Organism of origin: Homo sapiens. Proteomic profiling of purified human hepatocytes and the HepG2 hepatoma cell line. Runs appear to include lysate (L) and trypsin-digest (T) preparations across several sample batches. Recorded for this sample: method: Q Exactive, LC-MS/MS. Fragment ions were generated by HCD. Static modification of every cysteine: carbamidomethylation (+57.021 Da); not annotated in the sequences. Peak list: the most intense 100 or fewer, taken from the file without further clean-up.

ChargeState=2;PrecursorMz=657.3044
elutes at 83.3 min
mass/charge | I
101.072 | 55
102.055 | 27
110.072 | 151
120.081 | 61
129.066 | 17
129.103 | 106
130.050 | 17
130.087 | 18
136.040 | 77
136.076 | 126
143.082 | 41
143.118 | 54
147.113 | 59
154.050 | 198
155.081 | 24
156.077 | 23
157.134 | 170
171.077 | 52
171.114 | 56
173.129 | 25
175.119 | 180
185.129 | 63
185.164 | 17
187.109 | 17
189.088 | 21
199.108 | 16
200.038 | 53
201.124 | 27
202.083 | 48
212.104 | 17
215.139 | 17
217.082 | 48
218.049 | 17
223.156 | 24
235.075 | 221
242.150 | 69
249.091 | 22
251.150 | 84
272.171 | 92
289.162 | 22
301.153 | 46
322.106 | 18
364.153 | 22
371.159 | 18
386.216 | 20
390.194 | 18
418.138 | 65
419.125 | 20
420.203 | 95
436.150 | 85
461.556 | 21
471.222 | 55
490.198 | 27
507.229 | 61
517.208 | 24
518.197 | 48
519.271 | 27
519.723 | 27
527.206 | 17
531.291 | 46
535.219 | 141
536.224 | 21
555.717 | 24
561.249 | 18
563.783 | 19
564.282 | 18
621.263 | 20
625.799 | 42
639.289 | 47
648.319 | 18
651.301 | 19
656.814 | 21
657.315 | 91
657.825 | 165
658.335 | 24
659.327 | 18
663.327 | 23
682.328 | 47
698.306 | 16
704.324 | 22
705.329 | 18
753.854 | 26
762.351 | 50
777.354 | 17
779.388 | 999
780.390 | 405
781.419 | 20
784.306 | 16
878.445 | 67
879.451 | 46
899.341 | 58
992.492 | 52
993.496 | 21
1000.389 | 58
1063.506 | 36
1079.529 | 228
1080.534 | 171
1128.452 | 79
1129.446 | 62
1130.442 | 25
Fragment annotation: y1+ (175.119), y2+ (289.162), y3+ (420.203), y4+ (519.271), y5+ (682.328), y6+ (779.388), y6++ (390.194), y8+ (992.492), y9+ (1079.529), b2+ (235.075), b3+ (322.106), b4+ (436.150), b5+ (535.219), b2-CH4SO+ (171.077), b4-H2O+ (418.138), b4-NH3+ (419.125), b5-CH4SO+ (471.222), b5-H2O+ (517.208), b5-NH3+ (518.197), int(SN) (202.083), int(SNV) (301.153), imm(Y) (136.076), b5+ isotope (536.224), y6+ isotope (780.390), y8+ isotope (993.496), y9+ isotope (1080.534)
Possible sequences:
  SM(ox)SNVPYVMNR (very high)
Modified residues: oxidation on M2
Monoisotopic mass: 1312.5904 Da
Precursor error: +2.9 ppm
Protein: Acetyl-CoA acetyltransferase, mitochondrial (ACAT1, P24752)
Protein's organism: Homo sapiens
Observed mass: 1312.594 Da
Order not shown by the fragments: S1-M2